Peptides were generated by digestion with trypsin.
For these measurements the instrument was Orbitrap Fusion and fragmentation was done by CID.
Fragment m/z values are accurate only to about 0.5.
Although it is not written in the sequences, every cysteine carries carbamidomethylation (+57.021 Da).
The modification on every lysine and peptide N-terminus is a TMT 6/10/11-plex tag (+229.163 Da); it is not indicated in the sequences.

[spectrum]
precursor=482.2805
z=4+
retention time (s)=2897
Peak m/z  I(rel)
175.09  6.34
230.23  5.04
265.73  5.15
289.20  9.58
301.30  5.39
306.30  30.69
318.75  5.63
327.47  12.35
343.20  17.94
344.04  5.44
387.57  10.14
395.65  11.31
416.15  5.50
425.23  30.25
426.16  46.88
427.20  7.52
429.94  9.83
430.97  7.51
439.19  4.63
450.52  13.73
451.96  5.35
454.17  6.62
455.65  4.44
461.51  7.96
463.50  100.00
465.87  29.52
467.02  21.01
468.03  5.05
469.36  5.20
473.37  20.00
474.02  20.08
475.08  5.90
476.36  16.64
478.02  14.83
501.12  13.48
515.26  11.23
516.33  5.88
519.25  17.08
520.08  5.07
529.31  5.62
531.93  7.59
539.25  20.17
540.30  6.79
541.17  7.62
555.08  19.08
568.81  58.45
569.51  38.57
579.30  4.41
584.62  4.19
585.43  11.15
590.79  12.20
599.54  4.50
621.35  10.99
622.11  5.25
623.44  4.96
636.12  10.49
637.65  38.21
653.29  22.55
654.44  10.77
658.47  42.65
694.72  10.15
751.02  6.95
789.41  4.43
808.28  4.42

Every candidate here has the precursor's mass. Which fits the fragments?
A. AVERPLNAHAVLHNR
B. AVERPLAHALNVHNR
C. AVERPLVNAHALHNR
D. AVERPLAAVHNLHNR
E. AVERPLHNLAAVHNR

D
b and y ion matches: 19 for A, 15 for B, 20 for C, 23 for D and 14 for E.

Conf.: secure
Peak annotations: 175.09 y1, 289.20 y2, 301.30 b1, 343.20 b4^2, 395.65 y6^2, 425.23 b10^3, 426.16 y3, 427.20 y3 iso1, 463.50 b11^3, 478.02 prec-H2O^4, 501.12 b12^3 or a3, 519.25 b8^2, 529.31 b3, 539.25 y4, 540.30 y4 iso1, 568.81 b9^2, 621.35 y11^2, 637.65 b10^2, 653.29 y5, 654.44 y5 iso1, 694.72 b11^2, 751.02 b12^2